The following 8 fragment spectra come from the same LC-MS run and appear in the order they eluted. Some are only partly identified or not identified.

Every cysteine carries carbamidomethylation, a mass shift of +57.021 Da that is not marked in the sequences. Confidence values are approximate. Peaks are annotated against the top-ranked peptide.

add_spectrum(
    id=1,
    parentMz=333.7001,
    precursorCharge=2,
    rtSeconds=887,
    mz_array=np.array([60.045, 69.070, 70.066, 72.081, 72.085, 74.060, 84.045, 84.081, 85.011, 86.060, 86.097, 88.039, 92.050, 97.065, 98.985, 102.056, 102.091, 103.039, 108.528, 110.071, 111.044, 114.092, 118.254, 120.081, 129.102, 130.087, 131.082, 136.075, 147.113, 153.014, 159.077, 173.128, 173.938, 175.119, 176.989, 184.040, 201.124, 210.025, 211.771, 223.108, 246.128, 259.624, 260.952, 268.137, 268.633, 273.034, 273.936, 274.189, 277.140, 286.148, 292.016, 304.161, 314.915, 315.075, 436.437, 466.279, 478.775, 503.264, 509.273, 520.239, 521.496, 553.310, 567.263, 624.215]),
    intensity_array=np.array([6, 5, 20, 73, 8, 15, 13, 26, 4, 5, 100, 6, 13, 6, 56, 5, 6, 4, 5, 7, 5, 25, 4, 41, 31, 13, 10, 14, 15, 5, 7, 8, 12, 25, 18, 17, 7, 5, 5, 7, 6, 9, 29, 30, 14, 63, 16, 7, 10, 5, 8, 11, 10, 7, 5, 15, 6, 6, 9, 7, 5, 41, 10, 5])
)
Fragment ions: {"553.310": "y6+", "86.097": "imm(L/I)", "110.071": "imm(H)"}
Putative IDs:
  IAAHLAA: unlikely, 15%
  LAAHLAA: unlikely, 15%
  none of these: likely, 70%
These differ only by I and L, which have the same mass.

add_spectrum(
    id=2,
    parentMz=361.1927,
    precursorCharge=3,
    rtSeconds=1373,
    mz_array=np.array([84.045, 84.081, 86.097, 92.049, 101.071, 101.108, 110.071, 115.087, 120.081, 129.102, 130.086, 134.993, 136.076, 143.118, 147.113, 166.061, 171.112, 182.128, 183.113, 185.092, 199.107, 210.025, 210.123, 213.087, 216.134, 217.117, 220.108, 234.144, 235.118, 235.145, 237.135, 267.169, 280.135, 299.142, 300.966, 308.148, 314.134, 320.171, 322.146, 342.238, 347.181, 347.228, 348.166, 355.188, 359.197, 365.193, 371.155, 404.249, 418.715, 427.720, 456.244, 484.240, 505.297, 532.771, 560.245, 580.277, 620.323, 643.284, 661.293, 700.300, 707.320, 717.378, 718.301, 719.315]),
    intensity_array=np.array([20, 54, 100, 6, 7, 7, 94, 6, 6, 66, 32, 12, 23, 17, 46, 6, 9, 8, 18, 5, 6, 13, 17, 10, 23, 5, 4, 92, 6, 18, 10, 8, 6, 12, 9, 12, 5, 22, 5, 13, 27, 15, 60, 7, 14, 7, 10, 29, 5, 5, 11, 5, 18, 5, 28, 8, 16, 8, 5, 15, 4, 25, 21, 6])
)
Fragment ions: {"147.113": "y1+ +K", "234.144": "y2+ +S", "347.228": "y3+ +I", "404.249": "y4+ +G", "505.297": "y5+ +T", "620.323": "y6+ +D", "717.378": "y7+ +P", "427.720": "y8++ +H", "365.193": "b3+ +QVH", "129.102": "y1-H2O+", "130.086": "y1-NH3+", "216.134": "y2-H2O+", "217.117": "y2-NH3+", "418.715": "y8-H2O++", "210.123": "b2-H2O+", "347.181": "b3-H2O+", "348.166": "b3-NH3+", "560.245": "b5-NH3+", "280.135": "b5-H2O++", "661.293": "b6-NH3+", "101.071": "a1+", "355.188": "precursor-H2O+++", "143.118": "internal-GI-CO", "171.112": "internal-GI", "185.092": "internal-PD-CO", "213.087": "internal-PD", "235.118": "internal-HP", "237.135": "internal-VH", "314.134": "internal-PDT", "371.155": "internal-PDTG", "484.240": "internal-PDTGI", "84.045": "imm(Q-NH3)", "84.081": "imm(K-NH3)", "86.097": "imm(L/I)", "101.108": "imm(K)", "110.071": "imm(H)"}
Putative IDs:
  QVHPDTGISK: confident, 99%
Molecular formula: C46H76N14O16
Precursor mass error: -0.1 ppm

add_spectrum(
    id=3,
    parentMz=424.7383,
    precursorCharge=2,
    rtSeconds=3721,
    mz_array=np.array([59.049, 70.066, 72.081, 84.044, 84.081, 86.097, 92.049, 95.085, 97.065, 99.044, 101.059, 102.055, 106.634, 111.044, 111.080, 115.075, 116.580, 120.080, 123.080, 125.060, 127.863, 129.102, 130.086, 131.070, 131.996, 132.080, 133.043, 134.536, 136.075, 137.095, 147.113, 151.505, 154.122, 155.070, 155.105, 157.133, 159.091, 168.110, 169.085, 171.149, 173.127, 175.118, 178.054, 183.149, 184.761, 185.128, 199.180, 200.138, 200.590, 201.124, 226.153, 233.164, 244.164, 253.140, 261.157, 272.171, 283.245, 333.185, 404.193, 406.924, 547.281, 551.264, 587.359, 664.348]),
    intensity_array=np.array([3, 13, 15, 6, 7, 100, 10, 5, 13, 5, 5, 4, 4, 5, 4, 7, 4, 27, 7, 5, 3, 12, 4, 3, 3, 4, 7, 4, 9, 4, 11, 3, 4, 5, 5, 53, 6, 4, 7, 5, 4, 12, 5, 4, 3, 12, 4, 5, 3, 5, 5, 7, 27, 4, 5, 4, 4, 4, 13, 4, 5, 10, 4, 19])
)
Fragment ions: {"147.113": "y1+ +K", "244.164": "y2+ +P", "404.193": "y3+ +C", "551.264": "y4+ +F", "664.348": "y5+ +L", "185.128": "b2+ +AI", "129.102": "y1-H2O+", "130.086": "y1-NH3+", "226.153": "y2-H2O+", "157.133": "a2+", "70.066": "imm(P)", "84.081": "imm(K-NH3)", "86.097": "imm(L/I)", "120.080": "imm(F)", "133.043": "imm(C(cam))"}
Putative IDs:
  AILFCPK: likely, 75%
  none of these: unlikely, 25%

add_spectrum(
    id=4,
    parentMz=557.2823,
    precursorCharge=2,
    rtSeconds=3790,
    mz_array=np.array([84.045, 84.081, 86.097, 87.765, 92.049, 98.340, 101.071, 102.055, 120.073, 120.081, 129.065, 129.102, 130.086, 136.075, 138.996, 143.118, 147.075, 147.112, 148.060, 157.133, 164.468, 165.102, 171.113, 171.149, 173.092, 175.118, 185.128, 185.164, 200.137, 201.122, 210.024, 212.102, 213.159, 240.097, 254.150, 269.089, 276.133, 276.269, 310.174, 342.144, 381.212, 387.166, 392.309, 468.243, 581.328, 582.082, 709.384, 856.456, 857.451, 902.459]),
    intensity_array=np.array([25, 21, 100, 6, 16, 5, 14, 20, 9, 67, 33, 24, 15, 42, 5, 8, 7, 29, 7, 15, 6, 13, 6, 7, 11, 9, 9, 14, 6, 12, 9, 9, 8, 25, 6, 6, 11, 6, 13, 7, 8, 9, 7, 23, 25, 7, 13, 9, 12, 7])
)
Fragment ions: {"147.112": "y1+ +K", "310.174": "y2+ +Y", "381.212": "y3+ +A", "468.243": "y4+ +S", "581.328": "y5+ +L", "709.384": "y6+ +Q", "856.456": "y7+ +F", "129.102": "y1-H2O+", "130.086": "y1-NH3+", "240.097": "b2-H2O+", "387.166": "b3-H2O+", "102.055": "a1+", "201.122": "internal-LS", "276.133": "internal-QF", "84.045": "imm(E-H2O)", "84.081": "imm(K-NH3)", "86.097": "imm(L/I)", "101.071": "imm(Q)", "120.081": "imm(F)", "136.075": "imm(Y)"}
Putative IDs:
  EQFQLSAYK: confident, 99%
Molecular formula: C51H76N12O16
Precursor mass error: -0.2 ppm

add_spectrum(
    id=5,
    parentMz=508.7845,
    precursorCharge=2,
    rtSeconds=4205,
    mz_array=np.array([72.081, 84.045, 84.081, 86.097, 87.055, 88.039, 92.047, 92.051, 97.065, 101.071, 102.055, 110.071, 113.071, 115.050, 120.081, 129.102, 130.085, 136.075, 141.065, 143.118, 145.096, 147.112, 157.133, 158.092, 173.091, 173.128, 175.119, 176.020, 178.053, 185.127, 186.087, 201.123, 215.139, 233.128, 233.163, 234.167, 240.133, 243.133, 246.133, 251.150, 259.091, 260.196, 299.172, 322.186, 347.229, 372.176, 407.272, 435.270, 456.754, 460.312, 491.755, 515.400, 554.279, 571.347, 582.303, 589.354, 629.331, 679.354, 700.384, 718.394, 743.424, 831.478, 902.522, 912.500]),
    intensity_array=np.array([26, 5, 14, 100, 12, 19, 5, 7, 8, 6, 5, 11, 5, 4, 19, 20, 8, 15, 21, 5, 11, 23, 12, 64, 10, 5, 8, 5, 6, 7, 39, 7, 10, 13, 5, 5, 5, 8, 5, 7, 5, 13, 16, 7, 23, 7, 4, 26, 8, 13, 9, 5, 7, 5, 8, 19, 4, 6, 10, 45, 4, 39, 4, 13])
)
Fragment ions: {"147.112": "y1+ +K", "260.196": "y2+ +L", "347.229": "y3+ +S", "460.312": "y4+ +I", "589.354": "y5+ +E", "718.394": "y6+ +E", "831.478": "y7+ +L", "902.522": "y8+ +A", "186.087": "b2+ +NA", "299.172": "b3+ +L", "129.102": "y1-H2O+", "130.085": "y1-NH3+", "571.347": "y5-H2O+", "700.384": "y6-H2O+", "87.055": "a1+", "158.092": "a2+", "157.133": "internal-AL-CO", "173.128": "internal-IS-CO", "185.127": "internal-AL", "201.123": "internal-IS", "215.139": "internal-LE-CO", "243.133": "internal-LE", "259.091": "internal-EE", "372.176": "internal-LEE", "84.045": "imm(E-H2O)", "84.081": "imm(K-NH3)", "86.097": "imm(L/I)", "102.055": "imm(E)"}
Putative IDs:
  NALEEISLK: confident, 99%
Molecular formula: C44H77N11O16
Precursor mass error: -0.5 ppm
Probably co-isolated: HLALM(+15.99)PYVGDM(+15.99)LK, 3+, precursor 507.26. Ions: b2+ 251.150, b3+ 322.186, b4+ 435.270, b5+ 582.303, b6+ 679.354

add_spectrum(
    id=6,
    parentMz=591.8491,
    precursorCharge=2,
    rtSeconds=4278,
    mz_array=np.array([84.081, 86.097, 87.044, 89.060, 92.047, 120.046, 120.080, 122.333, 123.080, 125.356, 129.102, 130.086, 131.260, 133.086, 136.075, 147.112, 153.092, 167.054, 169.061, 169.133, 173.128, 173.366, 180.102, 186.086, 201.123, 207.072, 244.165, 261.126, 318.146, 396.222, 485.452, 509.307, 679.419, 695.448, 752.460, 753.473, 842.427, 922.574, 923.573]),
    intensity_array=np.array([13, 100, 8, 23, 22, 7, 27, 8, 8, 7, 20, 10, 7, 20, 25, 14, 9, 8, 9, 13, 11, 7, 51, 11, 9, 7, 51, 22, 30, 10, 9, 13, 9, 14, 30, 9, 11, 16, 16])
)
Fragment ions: {"147.112": "y1+ +K", "244.165": "y2+ +P", "695.448": "y7+", "752.460": "y8+ +G", "922.574": "y10+ +GI", "261.126": "b2+ +IM(+15.99)", "318.146": "b3+ +G", "129.102": "y1-H2O+", "130.086": "y1-NH3+", "84.081": "imm(K-NH3)", "86.097": "imm(L/I)", "923.573": "y10+ M+1"}
Putative IDs:
  IM(+15.99)GIGPVAAIPK: probable, 90%
Molecular formula: C54H95N13O14S
Precursor mass error: -0.5 ppm

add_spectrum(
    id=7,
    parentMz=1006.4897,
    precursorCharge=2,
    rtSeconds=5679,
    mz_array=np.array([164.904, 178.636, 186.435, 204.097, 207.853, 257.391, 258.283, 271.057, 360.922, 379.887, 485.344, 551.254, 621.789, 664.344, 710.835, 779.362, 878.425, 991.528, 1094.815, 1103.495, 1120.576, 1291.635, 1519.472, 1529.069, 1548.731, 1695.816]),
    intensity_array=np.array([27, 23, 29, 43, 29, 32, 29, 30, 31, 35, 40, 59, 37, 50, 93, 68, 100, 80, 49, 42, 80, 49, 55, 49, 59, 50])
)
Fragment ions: -
Putative IDs: no confident match

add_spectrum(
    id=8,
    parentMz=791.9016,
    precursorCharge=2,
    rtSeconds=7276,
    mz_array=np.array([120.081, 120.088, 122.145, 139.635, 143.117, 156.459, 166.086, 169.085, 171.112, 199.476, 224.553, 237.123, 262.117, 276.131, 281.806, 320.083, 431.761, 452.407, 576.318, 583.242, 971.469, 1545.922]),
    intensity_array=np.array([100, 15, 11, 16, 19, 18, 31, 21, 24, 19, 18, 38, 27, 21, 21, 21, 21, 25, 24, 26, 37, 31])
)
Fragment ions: -
Putative IDs: unassigned

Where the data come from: Sample conditions: organism: bacterioplankton community (unclassified bacteria); material: seawater, 0.2-3 µm filter fraction (free-living bacteria); setting: coastal North Sea, 1 m depth, spring phytoplankton bloom; time: sampling day 7; time of day: 9 pm (late); fraction: gel slice 20. enzyme=trypsin. Run on Q Exactive, fragmented with HCD.